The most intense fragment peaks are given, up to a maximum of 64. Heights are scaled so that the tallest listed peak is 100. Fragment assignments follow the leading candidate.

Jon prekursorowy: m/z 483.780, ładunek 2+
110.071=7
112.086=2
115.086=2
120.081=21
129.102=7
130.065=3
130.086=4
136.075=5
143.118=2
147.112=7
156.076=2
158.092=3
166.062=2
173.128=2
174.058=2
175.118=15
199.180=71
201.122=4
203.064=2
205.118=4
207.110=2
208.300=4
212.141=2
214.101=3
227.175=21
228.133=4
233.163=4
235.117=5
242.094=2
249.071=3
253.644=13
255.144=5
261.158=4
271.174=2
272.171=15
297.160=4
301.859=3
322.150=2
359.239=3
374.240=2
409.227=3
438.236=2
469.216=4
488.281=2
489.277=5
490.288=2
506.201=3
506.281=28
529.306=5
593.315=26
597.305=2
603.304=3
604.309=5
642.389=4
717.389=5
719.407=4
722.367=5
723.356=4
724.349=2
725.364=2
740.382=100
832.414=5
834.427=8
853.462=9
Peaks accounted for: imm H (110.071); imm R-NH3 (112.086); imm F (120.081); y1-NH3 (158.092); y1 (175.118); a2 (199.180); b2 (227.175); internal IF-CO (233.163); internal PH (235.117); y4^2 (253.644); y2-NH3 (255.144); internal IF (261.158); y2 (272.171); y5^2 (297.160); internal SPH (322.150); b3 (374.240); y3 (409.227); internal FSPH (469.216); y4 (506.281); y5 (593.315); y6-H2O (722.367); y6-NH3 (723.356); y6 (740.382); y7 (853.462)
Shortlist:
1. IIFSPHPR (prob. 0.99)
Modified residues: none
Calculated monoisotopic mass: 965.5447 Da
Backbone bonds with an ion: 7 of 7
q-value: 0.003
Neutral mass: 965.545 Da
Peptide ends: one end was not made by the enzyme
Order not shown by the fragments: none

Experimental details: Cleaved with trypsin. Mass spectrometer Q Exactive, fragmentation HCD.